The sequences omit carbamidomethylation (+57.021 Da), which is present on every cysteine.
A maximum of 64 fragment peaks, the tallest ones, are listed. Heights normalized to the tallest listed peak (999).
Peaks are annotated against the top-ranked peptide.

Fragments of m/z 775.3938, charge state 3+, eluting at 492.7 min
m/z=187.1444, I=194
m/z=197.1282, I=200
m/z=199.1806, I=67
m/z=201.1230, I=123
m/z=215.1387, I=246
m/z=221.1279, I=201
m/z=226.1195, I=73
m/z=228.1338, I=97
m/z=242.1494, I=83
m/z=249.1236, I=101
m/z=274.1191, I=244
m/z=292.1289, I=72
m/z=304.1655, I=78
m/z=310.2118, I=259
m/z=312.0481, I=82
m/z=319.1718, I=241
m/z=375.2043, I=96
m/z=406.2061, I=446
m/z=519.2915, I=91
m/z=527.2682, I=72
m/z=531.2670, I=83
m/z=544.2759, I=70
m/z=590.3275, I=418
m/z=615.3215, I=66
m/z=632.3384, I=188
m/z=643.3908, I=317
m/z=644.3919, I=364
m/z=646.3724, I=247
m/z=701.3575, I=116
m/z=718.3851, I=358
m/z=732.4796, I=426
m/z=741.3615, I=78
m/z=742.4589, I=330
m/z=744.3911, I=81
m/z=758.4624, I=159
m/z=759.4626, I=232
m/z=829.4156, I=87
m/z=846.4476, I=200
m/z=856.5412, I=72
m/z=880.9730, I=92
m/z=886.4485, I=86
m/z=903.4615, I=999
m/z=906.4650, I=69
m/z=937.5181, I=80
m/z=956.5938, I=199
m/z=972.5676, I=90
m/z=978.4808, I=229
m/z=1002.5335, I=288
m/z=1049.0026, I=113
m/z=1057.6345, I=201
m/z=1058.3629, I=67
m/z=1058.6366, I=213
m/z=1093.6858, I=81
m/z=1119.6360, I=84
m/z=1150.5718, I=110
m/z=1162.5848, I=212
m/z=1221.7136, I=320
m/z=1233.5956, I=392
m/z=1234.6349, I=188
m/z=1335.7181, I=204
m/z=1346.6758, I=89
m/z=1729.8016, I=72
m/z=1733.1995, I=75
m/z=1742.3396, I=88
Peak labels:
319.1718 y3 +GSR
406.2061 y4 +S
519.2915 y5 +I
590.3275 y6 +A
718.3851 y7 +Q
846.4476 y8 +Q
903.4615 y9 +G
1002.5335 y10 +V
1233.5956 y12 +AC
1346.6758 y13 +I
292.1289 b3 +GSF
632.3384 b6 +INI
978.4808 b9 +SQM
1162.5848 b11 +IA
886.4485 y9-NH3
274.1191 b3-H2O
615.3215 b6-NH3
701.3575 b7-H2O
829.4156 b8-H2O
201.1230 int. IS
228.1338 int. IN
375.2043 int. FIN
Peptide call: GSFINISQMIACVGQQAISGSR
How sure: 99%
Backbone bonds with an ion: 13 of 21
Protein: DNA-directed RNA polymerase III subunit RPC1 (POLR3A, O14802)
Organism: Homo sapiens

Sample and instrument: Organism of origin: Homo sapiens. Protein digestion was performed with trypsin. Tandem mass spectra were obtained by HCD.